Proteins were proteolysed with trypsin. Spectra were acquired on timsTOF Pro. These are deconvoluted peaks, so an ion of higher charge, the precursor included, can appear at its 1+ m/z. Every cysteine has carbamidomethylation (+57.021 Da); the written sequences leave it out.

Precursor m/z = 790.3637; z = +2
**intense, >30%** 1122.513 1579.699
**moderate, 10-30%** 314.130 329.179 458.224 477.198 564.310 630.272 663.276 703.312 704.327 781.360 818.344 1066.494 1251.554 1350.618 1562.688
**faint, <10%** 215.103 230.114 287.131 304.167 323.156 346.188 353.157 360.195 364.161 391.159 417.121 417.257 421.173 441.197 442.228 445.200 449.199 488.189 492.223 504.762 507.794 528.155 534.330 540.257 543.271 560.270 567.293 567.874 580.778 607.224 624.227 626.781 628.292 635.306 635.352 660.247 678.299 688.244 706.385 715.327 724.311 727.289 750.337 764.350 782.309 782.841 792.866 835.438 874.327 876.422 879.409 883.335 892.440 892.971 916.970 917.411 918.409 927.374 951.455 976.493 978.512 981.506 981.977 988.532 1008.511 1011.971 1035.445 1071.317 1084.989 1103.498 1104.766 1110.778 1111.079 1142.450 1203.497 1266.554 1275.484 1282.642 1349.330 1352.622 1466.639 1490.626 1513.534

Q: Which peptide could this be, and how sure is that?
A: TQVEGDDEAAFLER - confident

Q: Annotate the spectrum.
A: 304.167 = y2 | 564.310 = y4 | 635.352 = y5 | 706.385 = y6 | 835.438 = y7 | 1122.513 = y10 | 1251.554 = y11 | 1350.618 = y12 | 230.114 = b2 | 329.179 = b3 | 458.224 = b4 | 630.272 = b6 | 874.327 = b8 | 287.131 = y2-17 | 441.197 = b4-17 | 727.289 = b7-18 | 927.374 = b9-18 | 781.360 = p-18(2+)

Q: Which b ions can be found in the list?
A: b2, b3, b4, b6 and b8.

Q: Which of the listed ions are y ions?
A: y2, y4, y5, y6, y7, y10, y11 and y12.